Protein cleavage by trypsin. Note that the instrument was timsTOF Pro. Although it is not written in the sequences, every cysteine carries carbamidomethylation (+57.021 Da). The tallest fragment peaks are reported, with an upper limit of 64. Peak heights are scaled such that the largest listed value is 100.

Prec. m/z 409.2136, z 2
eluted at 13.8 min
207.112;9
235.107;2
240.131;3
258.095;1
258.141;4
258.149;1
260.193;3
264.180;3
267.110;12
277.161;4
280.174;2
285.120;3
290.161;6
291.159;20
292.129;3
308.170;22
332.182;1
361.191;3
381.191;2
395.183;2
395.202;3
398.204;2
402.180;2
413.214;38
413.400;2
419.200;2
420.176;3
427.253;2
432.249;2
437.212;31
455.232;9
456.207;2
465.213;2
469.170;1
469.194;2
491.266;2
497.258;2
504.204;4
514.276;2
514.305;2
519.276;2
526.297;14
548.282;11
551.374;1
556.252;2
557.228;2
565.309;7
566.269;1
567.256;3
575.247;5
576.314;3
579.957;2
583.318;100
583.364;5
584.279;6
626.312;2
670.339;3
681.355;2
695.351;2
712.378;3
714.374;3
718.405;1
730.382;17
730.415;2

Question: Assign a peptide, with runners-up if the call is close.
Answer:
* SFGLHEK (confidence 90%)

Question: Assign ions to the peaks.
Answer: 413.214 is y3; 526.297 is y4; 583.318 is y5; 730.382 is y6; 235.107 is b2; 292.129 is b3; 395.202 is y3-H2O; 565.309 is y5-H2O; 712.378 is y6-H2O; 207.112 is a2; 267.110 is int HE; 308.170 is int GLH; 437.212 is int GLHE

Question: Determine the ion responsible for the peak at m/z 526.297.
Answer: m/z 526.297 is identified as y4, representing the last 4 residues (LHEK), charge 1+.

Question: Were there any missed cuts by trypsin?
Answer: None.

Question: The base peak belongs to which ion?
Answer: The signal at m/z 583.318 is annotated y5: the last 5 residues (GLHEK), charge 1+.

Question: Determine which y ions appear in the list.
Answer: y3, y4, y5 and y6.